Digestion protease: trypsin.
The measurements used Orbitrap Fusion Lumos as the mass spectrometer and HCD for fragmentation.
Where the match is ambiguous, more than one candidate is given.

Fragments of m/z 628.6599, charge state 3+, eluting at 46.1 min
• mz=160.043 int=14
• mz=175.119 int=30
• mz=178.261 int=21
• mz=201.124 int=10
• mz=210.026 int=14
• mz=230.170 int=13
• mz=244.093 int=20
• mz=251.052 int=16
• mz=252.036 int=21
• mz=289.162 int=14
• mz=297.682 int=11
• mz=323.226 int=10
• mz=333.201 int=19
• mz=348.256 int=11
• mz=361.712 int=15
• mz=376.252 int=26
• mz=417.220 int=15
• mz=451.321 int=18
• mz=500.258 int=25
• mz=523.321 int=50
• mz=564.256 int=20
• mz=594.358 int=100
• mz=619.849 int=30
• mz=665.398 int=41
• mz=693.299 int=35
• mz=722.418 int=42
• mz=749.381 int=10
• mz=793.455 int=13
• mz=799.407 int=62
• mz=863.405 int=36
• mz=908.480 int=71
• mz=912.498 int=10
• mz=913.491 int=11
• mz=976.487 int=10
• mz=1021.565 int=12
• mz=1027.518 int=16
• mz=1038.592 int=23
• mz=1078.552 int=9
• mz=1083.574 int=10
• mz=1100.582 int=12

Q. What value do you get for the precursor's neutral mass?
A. The expression (m/z − 1.00728) × 3 evaluates to 1882.958 Da.

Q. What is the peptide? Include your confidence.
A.
  (+304.21)-AFAAGADIK(+42.01)EM(+15.99)QNR: high, 90%

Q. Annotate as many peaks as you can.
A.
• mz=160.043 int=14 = ?
• mz=175.119 int=30 = y1
• mz=178.261 int=21 = ?
• mz=201.124 int=10 = ?
• mz=210.026 int=14 = ?
• mz=230.170 int=13 = ?
• mz=244.093 int=20 = int. GAD
• mz=251.052 int=16 = ?
• mz=252.036 int=21 = ?
• mz=289.162 int=14 = y2
• mz=297.682 int=11 = ?
• mz=323.226 int=10 = ?
• mz=333.201 int=19 = ?
• mz=348.256 int=11 = a1
• mz=361.712 int=15 = ?
• mz=376.252 int=26 = b1
• mz=417.220 int=15 = y3
• mz=451.321 int=18 = ?
• mz=500.258 int=25 = y4-CH4SO
• mz=523.321 int=50 = b2
• mz=564.256 int=20 = y4
• mz=594.358 int=100 = b3
• mz=619.849 int=30 = ?
• mz=665.398 int=41 = b4
• mz=693.299 int=35 = y5
• mz=722.418 int=42 = b5
• mz=749.381 int=10 = ?
• mz=793.455 int=13 = b6
• mz=799.407 int=62 = y6-CH4SO
• mz=863.405 int=36 = y6
• mz=908.480 int=71 = b7
• mz=912.498 int=10 = ?
• mz=913.491 int=11 = ?
• mz=976.487 int=10 = y7
• mz=1021.565 int=12 = b8
• mz=1027.518 int=16 = y8-CH4SO
• mz=1038.592 int=23 = ?
• mz=1078.552 int=9 = ?
• mz=1083.574 int=10 = ?
• mz=1100.582 int=12 = ?